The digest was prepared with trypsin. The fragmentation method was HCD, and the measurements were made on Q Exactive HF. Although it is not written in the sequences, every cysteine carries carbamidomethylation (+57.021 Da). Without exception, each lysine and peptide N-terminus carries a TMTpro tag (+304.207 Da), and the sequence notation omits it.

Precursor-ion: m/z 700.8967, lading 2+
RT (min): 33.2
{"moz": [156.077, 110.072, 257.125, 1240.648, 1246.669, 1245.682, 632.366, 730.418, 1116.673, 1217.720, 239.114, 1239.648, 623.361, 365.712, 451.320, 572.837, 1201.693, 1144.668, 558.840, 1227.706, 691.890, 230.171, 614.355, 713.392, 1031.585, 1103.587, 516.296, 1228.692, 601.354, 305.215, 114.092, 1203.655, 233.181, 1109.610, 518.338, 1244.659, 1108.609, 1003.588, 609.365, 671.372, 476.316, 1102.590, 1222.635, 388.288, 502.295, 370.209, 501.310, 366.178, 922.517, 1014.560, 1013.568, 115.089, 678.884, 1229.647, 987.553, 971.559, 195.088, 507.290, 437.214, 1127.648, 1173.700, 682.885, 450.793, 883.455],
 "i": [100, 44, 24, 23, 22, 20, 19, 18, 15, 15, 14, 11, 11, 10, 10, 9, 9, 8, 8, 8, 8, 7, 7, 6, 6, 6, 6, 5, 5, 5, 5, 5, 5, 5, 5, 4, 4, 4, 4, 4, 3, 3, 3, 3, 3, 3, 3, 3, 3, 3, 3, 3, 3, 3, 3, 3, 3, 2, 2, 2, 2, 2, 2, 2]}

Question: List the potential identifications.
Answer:
* GRPDLSTLTH [99%]

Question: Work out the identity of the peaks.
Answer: 110.072 is H immonium | 156.077 is y1 | 239.114 is y2-H2O | 257.125 is y2 | 305.215 is whole tag | 370.209 is y3 | 501.310 is b2-NH3 | 507.290 is b7-H2O++ | 516.296 is b7++ | 518.338 is b2 | 572.837 is b8++ | 614.355 is b9-H2O++ | 623.361 is b9++ | 671.372 is y6 | 691.890 is precursor-H2O++ | 713.392 is b4-NH3 | 730.418 is b4 | 883.455 is y8 | 1003.588 is a7 | 1013.568 is b7-H2O | 1014.560 is b7-NH3 | 1031.585 is b7 | 1116.673 is a8 | 1127.648 is b8-NH3 | 1144.668 is b8 | 1227.706 is b9-H2O | 1228.692 is b9-NH3

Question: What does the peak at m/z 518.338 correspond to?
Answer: The peak at m/z 518.338 is b2: the first 2 residues (GR), charge 1+.

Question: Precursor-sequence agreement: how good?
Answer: The theoretical m/z is 700.8945, which gives an error of +3.2 ppm.

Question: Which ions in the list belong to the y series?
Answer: y1, y2, y3, y6 and y8.